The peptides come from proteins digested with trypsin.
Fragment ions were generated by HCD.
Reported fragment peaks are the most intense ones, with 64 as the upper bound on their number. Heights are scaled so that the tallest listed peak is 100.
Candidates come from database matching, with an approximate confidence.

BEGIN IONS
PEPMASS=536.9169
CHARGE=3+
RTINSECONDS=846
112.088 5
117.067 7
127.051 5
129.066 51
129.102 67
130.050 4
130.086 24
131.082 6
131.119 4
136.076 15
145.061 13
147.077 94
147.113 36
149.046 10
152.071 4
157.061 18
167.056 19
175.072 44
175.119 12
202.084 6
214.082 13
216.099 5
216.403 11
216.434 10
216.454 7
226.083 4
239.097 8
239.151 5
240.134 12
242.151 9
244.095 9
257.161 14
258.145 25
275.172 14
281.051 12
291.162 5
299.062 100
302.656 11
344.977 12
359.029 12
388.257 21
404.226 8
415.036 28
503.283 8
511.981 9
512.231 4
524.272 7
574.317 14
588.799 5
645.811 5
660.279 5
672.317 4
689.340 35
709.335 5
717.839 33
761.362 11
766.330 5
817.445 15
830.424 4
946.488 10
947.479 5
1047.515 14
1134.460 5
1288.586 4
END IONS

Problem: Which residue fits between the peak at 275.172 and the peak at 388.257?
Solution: A gap of 113.085 fits leucine or isoleucine (L/I), residue mass 113.084.

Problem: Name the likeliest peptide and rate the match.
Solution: SSGSNETEKDADLQK
Posterior probability: 99%
Other candidates: none

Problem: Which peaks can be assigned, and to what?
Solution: 147.077: a2; 129.102: y1-H2O; 175.072: b2; 147.113: y1; 689.340: y6; 717.839: y13++; 258.145: y2-NH3; 130.086: y1-NH3; 388.257: y3; 157.061: b2-H2O; 817.445: y7; 257.161: y2-H2O; 275.172: y2; 574.317: y5; 1047.515: y9; 214.082: b3-H2O; 145.061: internal-SG; 761.362: y14++; 946.488: y8; 244.095: internal-NE; 242.151: internal-LQ; 503.283: y4; 117.067: internal-SG-CO; 524.272: y9++; 202.084: internal-SN; 709.335: y13-NH3++; 645.811: y11++; 127.051: internal-SG-H2O; 216.099: internal-NE-CO; 588.799: y10++; 672.317: y6-NH3; 226.083: internal-NE-H2O